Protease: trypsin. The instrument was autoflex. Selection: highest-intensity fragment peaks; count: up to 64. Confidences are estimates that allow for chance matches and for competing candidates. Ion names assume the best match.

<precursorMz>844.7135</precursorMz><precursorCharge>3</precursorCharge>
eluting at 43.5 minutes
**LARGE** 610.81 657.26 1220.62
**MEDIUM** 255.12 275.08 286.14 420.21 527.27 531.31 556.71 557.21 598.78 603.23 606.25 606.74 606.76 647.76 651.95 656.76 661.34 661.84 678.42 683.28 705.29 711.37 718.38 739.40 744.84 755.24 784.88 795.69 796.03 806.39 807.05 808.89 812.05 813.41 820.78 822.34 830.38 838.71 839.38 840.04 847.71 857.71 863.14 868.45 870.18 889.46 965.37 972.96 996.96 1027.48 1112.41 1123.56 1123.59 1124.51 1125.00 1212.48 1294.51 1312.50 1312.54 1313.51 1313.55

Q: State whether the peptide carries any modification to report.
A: Yes; phosphorylation on S6 and oxidation on M9.

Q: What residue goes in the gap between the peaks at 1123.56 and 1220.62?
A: They sit 97.06 apart, and that matches proline (P) (residue mass 97.05).

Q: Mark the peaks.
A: 531.31 -> y4, 739.40 -> y6, 868.45 -> y7, 1123.56 -> y10, 1220.62 -> y11, 610.81 -> y11²⁺, 661.34 -> y12²⁺, 889.46 -> y16²⁺, 972.96 -> y17²⁺, 1124.51 -> y20²⁺, 755.24 -> b6, 965.37 -> b8, 1112.41 -> b9, 556.71 -> b9²⁺, 606.25 -> b10²⁺, 1312.54 -> b11, 656.76 -> b11²⁺, 705.29 -> b12²⁺, 657.26 -> b6-H3PO4, 1294.51 -> b11-H2O, 647.76 -> b11-H2O²⁺, 812.05 -> precursor-H3PO4³⁺, 838.71 -> precursor-H2O³⁺

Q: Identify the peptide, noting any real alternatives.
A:
- FHDTSS[+79.9663]PLM[+15.9949]VTPPSAEAHWAVR: fairly high
- FHDTS[+79.9663]SPLM[+15.9949]VTPPSAEAHWAVR: very low

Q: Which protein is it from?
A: Epidermal growth factor receptor substrate 15-like 1 (EPS15L1, Q9UBC2), residues 103 to 124.